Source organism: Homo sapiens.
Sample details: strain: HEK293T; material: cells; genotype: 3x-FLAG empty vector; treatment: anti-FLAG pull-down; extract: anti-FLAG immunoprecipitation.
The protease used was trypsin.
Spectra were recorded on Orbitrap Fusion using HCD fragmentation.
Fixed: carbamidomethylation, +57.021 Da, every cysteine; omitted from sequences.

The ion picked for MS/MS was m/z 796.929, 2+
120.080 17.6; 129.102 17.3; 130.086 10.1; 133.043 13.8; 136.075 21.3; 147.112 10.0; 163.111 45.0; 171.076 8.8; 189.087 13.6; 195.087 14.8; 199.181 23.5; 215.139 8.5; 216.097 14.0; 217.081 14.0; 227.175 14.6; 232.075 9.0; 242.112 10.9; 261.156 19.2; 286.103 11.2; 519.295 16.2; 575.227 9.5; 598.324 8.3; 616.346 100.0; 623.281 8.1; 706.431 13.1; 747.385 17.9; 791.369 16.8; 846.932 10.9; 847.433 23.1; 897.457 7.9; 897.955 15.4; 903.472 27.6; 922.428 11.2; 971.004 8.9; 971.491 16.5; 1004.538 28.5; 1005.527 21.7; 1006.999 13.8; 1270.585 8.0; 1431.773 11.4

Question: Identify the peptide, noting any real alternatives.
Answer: ILTNFTGVMPPQFK
Estimated confidence: 99%

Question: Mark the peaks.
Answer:
147.112 → y1
519.295 → y4
616.346 → y5
747.385 → y6
903.472 → y8
1004.538 → y9
227.175 → b2
129.102 → y1-H2O
130.086 → y1-NH3
199.181 → a2
120.080 → imm(F)

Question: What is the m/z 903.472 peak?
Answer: The peak at m/z 903.472 belongs to y8, i.e. the last 8 residues (GVMPPQFK), charge 1+.